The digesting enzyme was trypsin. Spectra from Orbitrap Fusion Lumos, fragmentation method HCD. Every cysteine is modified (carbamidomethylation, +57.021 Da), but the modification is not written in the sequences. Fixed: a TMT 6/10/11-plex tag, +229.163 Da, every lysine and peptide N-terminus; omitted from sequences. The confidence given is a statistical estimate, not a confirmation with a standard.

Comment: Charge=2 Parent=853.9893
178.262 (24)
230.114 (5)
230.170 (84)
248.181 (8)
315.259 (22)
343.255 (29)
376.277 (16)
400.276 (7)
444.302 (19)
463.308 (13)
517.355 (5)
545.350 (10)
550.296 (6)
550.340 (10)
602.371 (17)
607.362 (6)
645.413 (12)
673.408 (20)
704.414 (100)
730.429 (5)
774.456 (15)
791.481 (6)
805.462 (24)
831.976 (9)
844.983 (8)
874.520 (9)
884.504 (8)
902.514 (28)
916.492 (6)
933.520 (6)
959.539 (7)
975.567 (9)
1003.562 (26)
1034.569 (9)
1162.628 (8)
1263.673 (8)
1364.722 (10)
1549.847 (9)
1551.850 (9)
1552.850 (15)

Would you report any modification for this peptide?
The answer is no.

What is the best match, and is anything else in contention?
- LTTGATQTPGSSK 99%

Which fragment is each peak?
230.114 int. TQ, 230.170 tag ion, 315.259 a1, 343.255 b1, 376.277 y1, 444.302 b2, 463.308 y2, 517.355 a3, 545.350 b3, 550.340 y3, 602.371 b4, 607.362 y4, 645.413 a5, 673.408 b5, 704.414 y5, 774.456 b6, 805.462 y6, 844.983 p-H2O^2, 874.520 a7, 884.504 b7-H2O, 902.514 b7, 916.492 y7-NH3, 933.520 y7, 975.567 a8, 1003.562 b8, 1034.569 y8, 1162.628 y10, 1263.673 y11, 1364.722 y12